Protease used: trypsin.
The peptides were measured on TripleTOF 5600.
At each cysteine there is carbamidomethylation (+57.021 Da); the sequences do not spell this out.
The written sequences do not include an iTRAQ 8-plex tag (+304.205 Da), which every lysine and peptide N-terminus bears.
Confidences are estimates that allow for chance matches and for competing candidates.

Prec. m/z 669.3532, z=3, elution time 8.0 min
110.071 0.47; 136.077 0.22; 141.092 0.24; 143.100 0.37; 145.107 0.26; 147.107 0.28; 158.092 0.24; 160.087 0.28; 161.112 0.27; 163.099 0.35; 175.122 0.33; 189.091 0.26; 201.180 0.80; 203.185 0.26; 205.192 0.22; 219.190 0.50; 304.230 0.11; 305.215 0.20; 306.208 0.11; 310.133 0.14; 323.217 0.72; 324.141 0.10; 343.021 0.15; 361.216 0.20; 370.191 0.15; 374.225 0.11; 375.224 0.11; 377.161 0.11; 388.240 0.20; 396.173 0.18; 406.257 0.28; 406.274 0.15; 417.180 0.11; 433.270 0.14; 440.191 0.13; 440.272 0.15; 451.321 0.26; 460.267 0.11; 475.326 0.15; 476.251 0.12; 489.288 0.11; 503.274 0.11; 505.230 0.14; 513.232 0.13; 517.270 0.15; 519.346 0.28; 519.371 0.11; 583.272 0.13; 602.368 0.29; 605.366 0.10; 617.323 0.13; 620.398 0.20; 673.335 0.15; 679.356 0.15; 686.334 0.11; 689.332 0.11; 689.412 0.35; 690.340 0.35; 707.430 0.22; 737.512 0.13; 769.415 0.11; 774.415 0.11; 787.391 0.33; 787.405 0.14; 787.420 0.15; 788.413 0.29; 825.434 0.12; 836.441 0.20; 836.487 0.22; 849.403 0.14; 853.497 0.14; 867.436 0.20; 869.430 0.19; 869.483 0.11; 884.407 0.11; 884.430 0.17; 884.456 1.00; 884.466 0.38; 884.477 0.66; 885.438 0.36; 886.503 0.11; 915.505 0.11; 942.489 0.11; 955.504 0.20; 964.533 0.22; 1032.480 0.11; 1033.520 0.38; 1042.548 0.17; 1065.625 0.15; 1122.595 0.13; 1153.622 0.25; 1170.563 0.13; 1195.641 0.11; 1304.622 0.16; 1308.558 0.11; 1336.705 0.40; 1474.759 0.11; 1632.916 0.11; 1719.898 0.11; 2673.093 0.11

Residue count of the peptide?
The peptide is 16 residues long.

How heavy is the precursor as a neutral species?
With 1.00728 as the proton mass, (m/z − 1.00728) × 3 = 2005.038 Da.

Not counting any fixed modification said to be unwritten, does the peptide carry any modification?
No, there is none to report.

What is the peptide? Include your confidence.
TITSEQSAPPNSNSIR
How sure: near certain, 99%
Could also be: none close

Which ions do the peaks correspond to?
- 158.092: y1-NH3
- 175.122: y1
- 305.215: tag ion
- 406.257: b1
- 489.288: y4
- 519.346: b2
- 620.398: b3
- 673.335: y6-NH3
- 689.412: b4-H2O
- 690.340: y6
- 707.430: b4
- 769.415: y7-H2O
- 787.405: y7
- 836.487: b5
- 867.436: y8-NH3
- 884.456: y8
- 955.504: y9
- 964.533: b6
- 1042.548: y10
- 1122.595: b8

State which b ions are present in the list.
b1, b2, b3, b4, b5, b6 and b8.

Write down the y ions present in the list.
y1, y4, y6, y7, y8, y9 and y10.

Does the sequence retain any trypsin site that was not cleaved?
None were missed.